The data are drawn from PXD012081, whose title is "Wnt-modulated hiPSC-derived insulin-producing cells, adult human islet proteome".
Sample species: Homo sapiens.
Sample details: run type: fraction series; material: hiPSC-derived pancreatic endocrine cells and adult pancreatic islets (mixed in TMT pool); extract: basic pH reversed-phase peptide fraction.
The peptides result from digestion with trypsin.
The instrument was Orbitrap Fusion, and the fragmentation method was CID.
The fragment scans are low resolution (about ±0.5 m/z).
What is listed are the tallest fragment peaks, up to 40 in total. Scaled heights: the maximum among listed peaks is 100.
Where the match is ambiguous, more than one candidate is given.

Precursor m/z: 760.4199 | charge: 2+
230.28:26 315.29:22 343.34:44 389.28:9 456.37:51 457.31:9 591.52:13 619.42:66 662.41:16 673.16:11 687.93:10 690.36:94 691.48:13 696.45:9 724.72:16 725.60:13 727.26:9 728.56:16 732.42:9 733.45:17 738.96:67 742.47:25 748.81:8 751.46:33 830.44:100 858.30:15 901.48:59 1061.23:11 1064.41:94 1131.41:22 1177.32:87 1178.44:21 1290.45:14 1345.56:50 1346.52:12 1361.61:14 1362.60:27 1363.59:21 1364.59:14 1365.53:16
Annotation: 389.28 -> y3 +VDR, 733.45 -> y7, 830.44 -> y8 +P, 901.48 -> y9 +A, 1064.41 -> y10 +Y, 1177.32 -> y11 +L, 343.34 -> b1 +(+229.16)-I, 456.37 -> b2 +L, 619.42 -> b3 +Y, 690.36 -> b4 +A, 858.30 -> b6 +PA, 1131.41 -> b9 +GSE, 1345.56 -> b11 +VD, 315.29 -> a1, 591.52 -> a3, 662.41 -> y6 or a4, 751.46 -> precursor-H2O^2+, 457.31 -> b2 13C, 691.48 -> b4 13C, 1178.44 -> y11 13C, 1346.52 -> b11 13C
Proposed peptide: (+229.16)-ILYAPAGSEVDR, very strong
Modifications: a TMT 6/10/11-plex tag on the N-terminus
Formula: C65[13C]4H111N16[15N]O21
Calculated monoisotopic mass: 1518.8245 Da
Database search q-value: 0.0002
Protein match: ATP-binding cassette sub-family A member 2 (ABCA2, Q9BZC7)
Position in protein: 459-470
Protein's organism: Homo sapiens
Measured neutral mass: 1518.825 Da